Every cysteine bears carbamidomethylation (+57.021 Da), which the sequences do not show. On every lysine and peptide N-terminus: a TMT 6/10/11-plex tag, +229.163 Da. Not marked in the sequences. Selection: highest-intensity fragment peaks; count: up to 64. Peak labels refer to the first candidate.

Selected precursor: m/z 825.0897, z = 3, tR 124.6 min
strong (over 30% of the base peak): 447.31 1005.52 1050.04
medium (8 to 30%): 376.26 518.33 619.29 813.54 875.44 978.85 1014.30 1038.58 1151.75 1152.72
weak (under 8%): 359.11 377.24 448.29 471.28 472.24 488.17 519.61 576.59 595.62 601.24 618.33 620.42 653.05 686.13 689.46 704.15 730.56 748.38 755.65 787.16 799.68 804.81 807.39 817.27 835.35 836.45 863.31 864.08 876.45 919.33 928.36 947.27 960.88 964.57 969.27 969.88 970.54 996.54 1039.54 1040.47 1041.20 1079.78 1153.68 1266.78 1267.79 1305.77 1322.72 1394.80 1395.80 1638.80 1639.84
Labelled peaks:
m/z 376.26: y1 +K
m/z 447.31: y2 +A
m/z 518.33: y3 +A
m/z 619.29: y4 +T
m/z 748.38: y5 +E
m/z 964.57: y7 +ES
m/z 471.28: b3 +LGA
m/z 618.33: b4 +F
m/z 689.46: b5 +A
m/z 875.44: b7 +DA
m/z 1038.58: b8 +Y
m/z 1151.75: b9 +I
m/z 576.59: b9++
m/z 1394.80: b11 +DQ
m/z 755.65: b12++ +D
m/z 1638.80: b13 +E
m/z 863.31: b14++ +S
m/z 978.85: b16++ +ET
m/z 1014.30: b17++ +A
m/z 377.24: y1 M+1
m/z 448.29: y2 M+1
m/z 620.42: y4 M+1
m/z 876.45: b7 M+1
m/z 1039.54: b8 M+1
m/z 1152.72: b9 M+1
m/z 1395.80: b11 M+1
m/z 1639.84: b13 M+1
Sequence: LGAFADAYIDQDESETAAK, 0.99
Formula: C103[13C]8H171N23[15N]2O38 | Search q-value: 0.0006 | Source protein: Narbonolide/10-deoxymethynolide synthase PikA1 (PAPYR_8948, A0ABQ8U9J5) | Protein's organism: Paratrimastix pyriformis | Observed mass: 2472.247 Da | Stretches of unproven order: L1-A3, D6-A7, D10-Q11

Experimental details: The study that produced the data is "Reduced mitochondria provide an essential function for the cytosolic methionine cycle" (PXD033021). The sample was prepared from Paratrimastix pyriformis. Digestion: trypsin. MS instrument: Orbitrap Fusion | fragmentation: CID. Fragment m/z values are accurate only to about 0.5.